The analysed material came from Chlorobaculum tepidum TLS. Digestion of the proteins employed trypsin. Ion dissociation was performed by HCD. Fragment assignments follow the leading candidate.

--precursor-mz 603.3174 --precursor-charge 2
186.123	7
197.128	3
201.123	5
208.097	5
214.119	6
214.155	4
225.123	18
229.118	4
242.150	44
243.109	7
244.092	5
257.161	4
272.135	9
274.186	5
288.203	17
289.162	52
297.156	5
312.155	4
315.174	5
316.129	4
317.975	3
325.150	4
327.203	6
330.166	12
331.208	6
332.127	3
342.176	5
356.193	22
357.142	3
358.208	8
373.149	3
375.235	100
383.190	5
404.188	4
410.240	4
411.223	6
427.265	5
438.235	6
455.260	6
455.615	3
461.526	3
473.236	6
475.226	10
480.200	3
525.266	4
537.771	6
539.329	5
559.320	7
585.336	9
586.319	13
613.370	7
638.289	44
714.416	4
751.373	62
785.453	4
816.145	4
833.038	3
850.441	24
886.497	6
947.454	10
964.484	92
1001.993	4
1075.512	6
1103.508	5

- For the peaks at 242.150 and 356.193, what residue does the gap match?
  It works out to 114.043, which fits asparagine (N) (residue mass 114.043).

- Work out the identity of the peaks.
  964.484 = y8; 751.373 = y6; 289.162 = y2; 638.289 = y5; 242.150 = b2; 850.441 = y7; 356.193 = b3; 225.123 = b2-NH3; 947.454 = y8-NH3; 475.226 = y4; 272.135 = y2-NH3; 186.123 = internal-NV-CO; 243.109 = internal-QN; 455.260 = b4; 537.771 = y9-H2O 2+; 438.235 = b4-NH3; 327.203 = internal-NVL; 214.119 = internal-NV; 1075.512 = y9-NH3; 342.176 = internal-QNV; 427.265 = a4; 404.188 = y3; 214.155 = a2

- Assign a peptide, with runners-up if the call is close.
  LQNVLYADNR (prob. 0.99)

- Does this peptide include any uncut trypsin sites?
  Zero missed sites.